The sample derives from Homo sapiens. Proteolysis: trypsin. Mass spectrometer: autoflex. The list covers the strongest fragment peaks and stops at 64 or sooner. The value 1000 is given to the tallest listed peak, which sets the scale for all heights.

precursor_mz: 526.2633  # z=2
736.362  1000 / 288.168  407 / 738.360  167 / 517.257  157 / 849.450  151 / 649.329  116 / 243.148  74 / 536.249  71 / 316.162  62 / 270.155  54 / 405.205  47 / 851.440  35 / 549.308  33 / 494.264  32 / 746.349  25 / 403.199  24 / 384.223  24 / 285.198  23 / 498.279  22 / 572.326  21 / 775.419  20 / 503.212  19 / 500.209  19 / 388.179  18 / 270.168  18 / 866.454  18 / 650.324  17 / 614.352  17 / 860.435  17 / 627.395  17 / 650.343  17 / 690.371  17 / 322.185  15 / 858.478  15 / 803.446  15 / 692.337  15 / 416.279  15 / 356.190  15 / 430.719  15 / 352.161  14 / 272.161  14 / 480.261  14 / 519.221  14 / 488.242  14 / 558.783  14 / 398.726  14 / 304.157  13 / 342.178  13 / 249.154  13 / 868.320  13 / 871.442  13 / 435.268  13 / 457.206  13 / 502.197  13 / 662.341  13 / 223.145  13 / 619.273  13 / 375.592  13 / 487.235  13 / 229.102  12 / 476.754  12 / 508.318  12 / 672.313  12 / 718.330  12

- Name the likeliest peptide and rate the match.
  W[Oxidation]ISIMTER - highly likely, 90%

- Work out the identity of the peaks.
  288.168 is a2+, 304.157 is y2+, 316.162 is b2+, 388.179 is y3-NH3+, 403.199 is b3+, 405.205 is y3+, 498.279 is b4-H2O+, 517.257 is prec-H2O++, 519.221 is y4-NH3+, 536.249 is y4+, 649.329 is y5+, 736.362 is y6+, 849.450 is y7+

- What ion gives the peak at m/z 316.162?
  Peak m/z 316.162 -> b2+: the first 2 residues (WI), charge 1+.

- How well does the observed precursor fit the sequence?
  With a calculated m/z of 526.2657, the error comes to -4.5 ppm.

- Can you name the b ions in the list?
  b2 and b3.